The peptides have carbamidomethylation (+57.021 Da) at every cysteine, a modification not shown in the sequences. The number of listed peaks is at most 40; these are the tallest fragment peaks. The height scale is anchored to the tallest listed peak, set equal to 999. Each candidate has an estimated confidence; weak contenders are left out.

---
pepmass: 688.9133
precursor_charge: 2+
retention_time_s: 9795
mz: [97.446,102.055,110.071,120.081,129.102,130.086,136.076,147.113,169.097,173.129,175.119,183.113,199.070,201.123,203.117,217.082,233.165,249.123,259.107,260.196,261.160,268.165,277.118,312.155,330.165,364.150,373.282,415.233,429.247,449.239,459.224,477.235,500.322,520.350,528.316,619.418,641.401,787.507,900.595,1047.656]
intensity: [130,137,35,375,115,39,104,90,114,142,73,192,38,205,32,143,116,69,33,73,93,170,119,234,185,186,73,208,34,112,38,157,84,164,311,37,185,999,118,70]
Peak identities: y1 = 147.113, y2 = 260.196, y3 = 373.282, y4 = 520.350, y5 = 619.418, y7 = 787.507, y8 = 900.595, y9 = 1047.656, b2 = 201.123, b3 = 330.165, b4 = 477.235, y1-H2O = 129.102, y1-NH3 = 130.086, b2-H2O = 183.113, b3-H2O = 312.155, b4-H2O = 459.224, a2 = 173.129, a4 = 449.239, int PA = 169.097, int SE-H2O = 199.070, int SE = 217.082, int FI-CO = 233.165, int EF-CO = 249.123, int EF-H2O = 259.107, int FI = 261.160, int PAV = 268.165, int EF = 277.118, int SEF = 364.150, int PAVF = 415.233, int FIPA = 429.247, int PAVFL = 528.316, int PAVFLL = 641.401, imm. E = 102.055, imm. F = 120.081
Leading candidate: LSEFIPAVFLLK - 99%
Modifications: none; Elemental formula: C69H109N13O16; Explained intensity: 92%; Backbone bonds with an ion: 9 of 11; Protein's organism: Mus musculus; Measured neutral mass: 1375.812 Da; Residues the ladder does not order: L1-S2, P6-A7

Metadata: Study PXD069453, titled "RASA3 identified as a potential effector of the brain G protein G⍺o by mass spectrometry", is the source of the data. Sample organism: Mus musculus. Experimental condition: material: whole brain lysate immunoprecipitate; treatment: anti-Gαo IP, GTPγS; dose: 100 µM nucleotide; extract: gel plug in-gel tryptic digest. The peptides come from proteins digested with trypsin. Note that the data were acquired on Q Exactive Plus with HCD fragmentation.